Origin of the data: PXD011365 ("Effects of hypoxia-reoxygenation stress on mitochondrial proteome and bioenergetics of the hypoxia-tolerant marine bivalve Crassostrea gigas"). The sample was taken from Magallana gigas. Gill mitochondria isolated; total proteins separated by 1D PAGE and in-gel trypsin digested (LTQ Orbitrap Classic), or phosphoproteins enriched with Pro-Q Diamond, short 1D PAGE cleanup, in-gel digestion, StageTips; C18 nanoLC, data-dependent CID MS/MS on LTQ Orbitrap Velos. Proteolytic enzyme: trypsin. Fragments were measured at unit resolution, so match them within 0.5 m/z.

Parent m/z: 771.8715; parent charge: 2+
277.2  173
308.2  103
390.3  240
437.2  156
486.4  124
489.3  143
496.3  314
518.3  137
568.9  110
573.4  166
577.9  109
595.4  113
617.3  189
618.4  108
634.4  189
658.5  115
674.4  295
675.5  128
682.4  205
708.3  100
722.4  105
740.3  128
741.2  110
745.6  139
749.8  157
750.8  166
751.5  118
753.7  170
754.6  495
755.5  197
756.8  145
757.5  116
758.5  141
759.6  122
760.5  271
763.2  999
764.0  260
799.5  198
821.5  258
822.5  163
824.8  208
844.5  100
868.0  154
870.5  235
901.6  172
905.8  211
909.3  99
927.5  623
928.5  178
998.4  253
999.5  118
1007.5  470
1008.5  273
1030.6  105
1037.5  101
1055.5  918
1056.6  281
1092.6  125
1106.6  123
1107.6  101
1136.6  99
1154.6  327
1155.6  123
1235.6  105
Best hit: FC(cam)EVWFTSPNKK
Reliability: 0.99
PTMs: carbamidomethylation on C2
Elemental formula: C72H103N17O19S
Matched intensity: 32%
Cleavages seen: 8 of 11
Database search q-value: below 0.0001
Marked peaks:
763.2 → prec-H2O^2+
1007.5 → y8
1154.6 → b9
674.4 → y6
1008.5 → y8 isotope
821.5 → y7
573.4 → y5
822.5 → y7 isotope
437.2 → b3
518.3 → b4-H2O
675.5 → y6 isotope
486.4 → y4
1106.6 → y9
1155.6 → b9 isotope
722.4 → b5
1235.6 → y10
308.2 → b2
1107.6 → y9 isotope
1136.6 → b9-H2O